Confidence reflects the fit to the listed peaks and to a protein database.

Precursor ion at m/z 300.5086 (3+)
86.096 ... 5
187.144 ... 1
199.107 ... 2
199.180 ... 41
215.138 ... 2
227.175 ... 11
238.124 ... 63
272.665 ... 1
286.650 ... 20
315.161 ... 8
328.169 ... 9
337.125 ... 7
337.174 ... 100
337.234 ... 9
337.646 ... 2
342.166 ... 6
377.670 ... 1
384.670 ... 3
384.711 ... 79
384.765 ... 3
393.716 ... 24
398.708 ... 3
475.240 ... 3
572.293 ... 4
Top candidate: LLTPHYR, 0.95
Modified residues: none | Molecular formula: C42H66N12O10 | Calculated monoisotopic mass: 898.5025 Da | Bond coverage: 4 of 6 | Neutral mass: 898.504 Da | Residues the ladder does not order: H5-R7
Assignments: immonium L/I (86.096), internal LT-CO (187.144), internal TP (199.107), a2 (199.180), internal LT (215.138), b2 (227.175), y3²⁺ (238.124), b5-H2O²⁺ (272.665), y4²⁺ (286.650), y5-H2O²⁺ (328.169), y5²⁺ (337.174), y6-H2O²⁺ (384.711), y6²⁺ (393.716), y3 (475.240), y4 (572.293)

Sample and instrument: The peptides come from proteins digested with trypsin. The peptide ions were fragmented by CID; the mass spectrometer was LTQ Orbitrap.